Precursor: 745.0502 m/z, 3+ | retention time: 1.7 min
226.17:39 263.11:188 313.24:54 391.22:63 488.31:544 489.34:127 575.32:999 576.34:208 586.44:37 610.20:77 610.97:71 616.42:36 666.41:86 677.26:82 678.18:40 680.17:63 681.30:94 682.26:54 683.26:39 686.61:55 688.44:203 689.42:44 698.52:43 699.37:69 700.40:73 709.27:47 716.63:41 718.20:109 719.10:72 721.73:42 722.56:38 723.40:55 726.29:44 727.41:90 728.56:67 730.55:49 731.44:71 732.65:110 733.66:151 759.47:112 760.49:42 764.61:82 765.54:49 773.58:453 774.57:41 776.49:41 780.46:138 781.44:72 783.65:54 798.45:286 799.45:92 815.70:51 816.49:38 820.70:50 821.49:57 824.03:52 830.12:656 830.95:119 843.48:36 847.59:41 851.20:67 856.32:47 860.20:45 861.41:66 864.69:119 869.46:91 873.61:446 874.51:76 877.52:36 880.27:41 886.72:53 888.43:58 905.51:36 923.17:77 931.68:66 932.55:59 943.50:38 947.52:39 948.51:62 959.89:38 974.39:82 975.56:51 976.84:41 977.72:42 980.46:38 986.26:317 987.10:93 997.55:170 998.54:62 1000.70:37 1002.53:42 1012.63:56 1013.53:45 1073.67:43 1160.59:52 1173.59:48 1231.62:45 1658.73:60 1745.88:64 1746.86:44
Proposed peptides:
  EQISQLVAQYANEALSPKPF (prob. 0.99)
Modified residues: none
Molecular formula: C101H157N25O32
Theoretical neutral mass: 2232.1426 Da
Precursor error: -6.2 ppm
Matched intensity: 62%
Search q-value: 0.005
Precursor neutral mass: 2232.129 Da
Cleavage: one end was not made by the enzyme
Stretches of unproven order: E1-Q5, N12-E13, P19-F20
Fragment ions: 575.32 [y5]; 830.12 [b15++]; 488.31 [y4]; 773.58 [b14++]; 873.61 [b16++]; 986.26 [b18++]; 798.45 [b7]; 576.34 [y5 iso1]; 688.44 [y6]; 263.11 [y2]; 997.55 [b9]; 780.46 [b7-H2O]; 489.34 [y4 iso1]; 864.69 [b16-H2O++]; 759.47 [y7]; 718.20 [y13++]; 681.30 [b6-H2O]; 799.45 [b7 iso1]; 869.46 [b8]; 764.61 [b14-H2O++]; 699.37 [b6]; 1745.88 [b16]; 391.22 [y3]; 998.54 [b9 iso1]; 682.26 [b6-H2O iso1]; 1160.59 [b10]; 1231.62 [b11]; 1746.86 [b16 iso1]; 689.42 [y6 iso1]; 1073.67 [y10]; 760.49 [y7 iso1]; 1002.53 [y9]; 586.44 [b5]; 616.42 [b11++]

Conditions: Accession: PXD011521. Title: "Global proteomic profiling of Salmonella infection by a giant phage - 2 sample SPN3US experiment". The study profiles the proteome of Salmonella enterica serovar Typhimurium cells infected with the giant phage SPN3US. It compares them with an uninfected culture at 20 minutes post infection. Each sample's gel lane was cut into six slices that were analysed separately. The protease used was trypsin. Which instrument? LTQ Orbitrap Velos. Fragments were measured at unit resolution, so match them within 0.5 m/z.